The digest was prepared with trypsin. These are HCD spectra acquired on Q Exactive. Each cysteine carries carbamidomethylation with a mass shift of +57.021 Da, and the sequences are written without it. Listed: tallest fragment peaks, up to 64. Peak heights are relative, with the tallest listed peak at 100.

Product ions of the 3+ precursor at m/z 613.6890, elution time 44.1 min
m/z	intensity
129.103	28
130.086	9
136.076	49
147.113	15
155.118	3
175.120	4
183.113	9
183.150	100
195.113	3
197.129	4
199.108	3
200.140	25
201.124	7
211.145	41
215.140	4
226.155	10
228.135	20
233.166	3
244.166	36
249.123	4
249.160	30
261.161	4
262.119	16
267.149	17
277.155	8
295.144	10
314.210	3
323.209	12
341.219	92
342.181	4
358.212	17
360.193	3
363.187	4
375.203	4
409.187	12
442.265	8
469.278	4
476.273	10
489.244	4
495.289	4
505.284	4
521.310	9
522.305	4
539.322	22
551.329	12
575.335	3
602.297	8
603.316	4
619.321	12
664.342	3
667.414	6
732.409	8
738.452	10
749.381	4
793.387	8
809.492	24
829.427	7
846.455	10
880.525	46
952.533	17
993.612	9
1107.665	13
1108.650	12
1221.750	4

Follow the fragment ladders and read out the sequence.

The 3+ precursor ion, m/z 613.6890, has neutral mass 1838.045 Da.

From the C-terminus, the y series, with water plus one proton (19.018) as its origin:
y1 147.113: +128.095 = K
y2 244.166: +97.053 = P
y3 341.219: +97.053 = P
y4 442.265: +101.046 = T
y5 539.322: +97.057 = P
y6 667.414: +128.092 = K
y7 738.452: +71.038 = A
y8 809.492: +71.040 = A
y9 880.525: +71.033 = A
y10 993.612: +113.087 = L/I
y11 1107.665: +114.053 = N
Whole peptide (MH+) minus the last y ion: 731.39 = an unread stretch

Here is the b series, read from the N-terminus and starting from a proton (1.007):
b2 211.145: +210.138 = possibly L/I + P (order not shown)
b3 358.212: +147.067 = F
b4 505.284: +147.072 = F
b5 619.321: +114.037 = N
b6 732.409: +113.088 = L/I
b7 846.455: +114.046 = N

Together the steps give {210.138}FFNLNLAAAKPTPPK, with each open stretch written as its mass. Mass does not tell L from I, so L stands for either.

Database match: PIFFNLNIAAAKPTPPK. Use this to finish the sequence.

PI accounts for the 210.138 gap (calc. 210.137).
Peptide mass: 1838.045 Da (calculated).

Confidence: 99%
Labelled peaks: 129.103 y(1)-H2O | 130.086 y(1)-NH3 | 147.113 y(1) | 183.150 a(2) | 195.113 internal PP | 199.108 internal PT | 200.140 internal AK | 211.145 b(2) | 226.155 y(2)-H2O | 228.135 internal NL | 244.166 y(2) | 261.161 y(5)-H2O^2 | 262.119 internal FN | 267.149 internal FF-CO | 295.144 internal FF | 323.209 y(3)-H2O | 341.219 y(3) | 358.212 b(3) | 375.203 internal FNL | 409.187 internal FFN | 442.265 y(4) | 489.244 internal FNLN | 505.284 b(4) | 521.310 y(5)-H2O | 539.322 y(5) | 602.297 b(5)-NH3 | 619.321 b(5) | 667.414 y(6) | 732.409 b(6) | 738.452 y(7) | 809.492 y(8) | 829.427 b(7)-NH3 | 846.455 b(7) | 880.525 y(9) | 993.612 y(10) | 1107.665 y(11)